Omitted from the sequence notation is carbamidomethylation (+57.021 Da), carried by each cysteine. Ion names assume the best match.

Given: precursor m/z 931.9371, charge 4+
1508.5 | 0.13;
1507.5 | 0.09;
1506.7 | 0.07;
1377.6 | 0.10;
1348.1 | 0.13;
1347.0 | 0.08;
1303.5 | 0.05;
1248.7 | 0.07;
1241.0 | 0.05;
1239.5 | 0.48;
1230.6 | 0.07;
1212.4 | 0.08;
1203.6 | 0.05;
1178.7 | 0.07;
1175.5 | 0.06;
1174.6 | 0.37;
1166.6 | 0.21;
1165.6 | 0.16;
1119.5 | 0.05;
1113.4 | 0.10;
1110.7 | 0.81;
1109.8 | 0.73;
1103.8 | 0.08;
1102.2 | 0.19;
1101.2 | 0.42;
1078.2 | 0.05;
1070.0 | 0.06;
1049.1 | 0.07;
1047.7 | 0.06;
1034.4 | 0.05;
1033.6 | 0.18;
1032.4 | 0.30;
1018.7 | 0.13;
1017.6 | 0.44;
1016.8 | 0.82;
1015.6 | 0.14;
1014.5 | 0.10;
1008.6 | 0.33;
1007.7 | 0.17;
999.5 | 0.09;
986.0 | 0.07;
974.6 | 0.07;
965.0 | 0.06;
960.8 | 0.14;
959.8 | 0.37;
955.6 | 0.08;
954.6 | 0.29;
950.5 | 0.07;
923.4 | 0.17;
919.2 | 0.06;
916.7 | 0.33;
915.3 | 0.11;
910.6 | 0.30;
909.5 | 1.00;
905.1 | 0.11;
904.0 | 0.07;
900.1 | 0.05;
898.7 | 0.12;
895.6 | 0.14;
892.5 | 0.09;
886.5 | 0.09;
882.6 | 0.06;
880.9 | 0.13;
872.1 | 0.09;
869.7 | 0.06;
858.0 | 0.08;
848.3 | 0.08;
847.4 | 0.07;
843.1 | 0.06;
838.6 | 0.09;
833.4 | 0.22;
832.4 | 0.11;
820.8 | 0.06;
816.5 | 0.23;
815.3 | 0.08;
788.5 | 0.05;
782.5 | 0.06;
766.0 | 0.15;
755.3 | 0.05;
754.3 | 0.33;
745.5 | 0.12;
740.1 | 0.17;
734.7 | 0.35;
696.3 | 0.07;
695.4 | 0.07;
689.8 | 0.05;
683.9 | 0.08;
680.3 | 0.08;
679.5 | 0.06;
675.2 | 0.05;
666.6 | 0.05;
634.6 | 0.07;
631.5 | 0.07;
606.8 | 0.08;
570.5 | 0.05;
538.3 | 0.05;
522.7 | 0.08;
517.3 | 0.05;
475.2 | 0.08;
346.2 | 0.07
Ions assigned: 1007.7 y_9, 766.0 y_13^2, 816.5 y_14^2 +T, 880.9 y_15^2 +Q(+0.98), 909.5 y_16^2 +G, 959.8 y_17^2 +T, 1016.8 y_18^2 +N, 1109.8 y_19^2 +W, 1174.6 y_20^2 +E, 1239.5 y_21^2 +E, 1303.5 y_22^2 +E, 1347.0 y_23^2 +S, 898.7 y_23^3, 832.4 b_7, 1032.4 b_9 +TV, 1119.5 b_10 +S, 1377.6 b_12 +EE, 1506.7 b_13 +E, 754.3 b_13^2, 904.0 b_15^2 +WN, 954.6 b_16^2 +T, 1047.7 b_18^2 +GQ(+0.98), 1101.2 y_19-18^2, 1165.6 y_20-18^2, 1014.5 b_9-18, 1033.6 b_9 M+1
Shortlist: {"YFAHSILTVSEEEWNTGQ(+0.98)TYTCVVAHEALPN(+0.98)R": "likely"}

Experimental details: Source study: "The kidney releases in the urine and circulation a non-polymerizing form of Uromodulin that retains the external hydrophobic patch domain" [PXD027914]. Species sampled: Homo sapiens. The sample: method: Orbitrap Fusion Lumos, trypsin digest, CID. Digestion: trypsin. The method of fragmentation was CID. Expect fragment mass errors of up to 0.5 m/z.